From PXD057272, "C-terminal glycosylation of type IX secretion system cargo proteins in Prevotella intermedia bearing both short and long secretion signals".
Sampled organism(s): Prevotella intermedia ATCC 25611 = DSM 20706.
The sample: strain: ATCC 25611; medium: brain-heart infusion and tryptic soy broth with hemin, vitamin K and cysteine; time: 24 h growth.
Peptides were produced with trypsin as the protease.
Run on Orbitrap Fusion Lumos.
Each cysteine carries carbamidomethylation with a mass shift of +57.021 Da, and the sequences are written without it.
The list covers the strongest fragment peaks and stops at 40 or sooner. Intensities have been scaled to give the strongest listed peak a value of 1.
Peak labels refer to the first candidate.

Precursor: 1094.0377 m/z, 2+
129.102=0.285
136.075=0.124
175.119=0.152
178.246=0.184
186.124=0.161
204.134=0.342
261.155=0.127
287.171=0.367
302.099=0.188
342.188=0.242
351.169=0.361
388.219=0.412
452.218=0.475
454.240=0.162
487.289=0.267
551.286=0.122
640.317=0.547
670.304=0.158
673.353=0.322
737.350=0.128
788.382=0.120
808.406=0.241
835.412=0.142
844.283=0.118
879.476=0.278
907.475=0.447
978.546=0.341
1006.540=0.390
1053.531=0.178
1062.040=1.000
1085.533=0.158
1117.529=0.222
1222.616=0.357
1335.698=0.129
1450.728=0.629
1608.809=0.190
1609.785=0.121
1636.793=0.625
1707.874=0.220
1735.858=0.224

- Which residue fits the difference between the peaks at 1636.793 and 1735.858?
  Gap: 99.065 | Match: valine (V) | Residue mass: 99.068

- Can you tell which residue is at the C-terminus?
  The residue is lysine (K).

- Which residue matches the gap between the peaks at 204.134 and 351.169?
  Gap: 147.035 | Match: methionine (M) with oxidation | Residue mass: 147.035

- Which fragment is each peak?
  [(129.102, "y1-H2O"), (186.124, "y2-H2O"), (204.134, "y2"), (287.171, "y3-CH4SO"), (302.099, "internal DGE"), (342.188, "b3"), (351.169, "y3"), (388.219, "y4-CH4SO"), (452.218, "y4"), (487.289, "y5-CH4SO"), (551.286, "y5"), (640.317, "b6"), (673.353, "y7-CH4SO"), (737.350, "y7"), (788.382, "y8-CH4SO"), (808.406, "b8"), (879.476, "a9"), (907.475, "b9"), (978.546, "a10"), (1006.540, "b10"), (1062.040, "precursor-CH4SO^2+"), (1085.533, "precursor-NH3^2+"), (1117.529, "y11-CH4SO"), (1222.616, "b12"), (1335.698, "b13"), (1450.728, "b14"), (1636.793, "b16"), (1707.874, "a17"), (1735.858, "b17")]

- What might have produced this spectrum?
  ARNPSNPAVVSEIDGEVTM(ox)GK (confidence 0.99)

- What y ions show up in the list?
  y2, y3, y4, y5 and y7.

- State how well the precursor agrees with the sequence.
  Calc. m/z 1094.0391, error -1.3 ppm.

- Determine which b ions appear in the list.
  b3, b6, b8, b9, b10, b12, b13, b14, b16 and b17.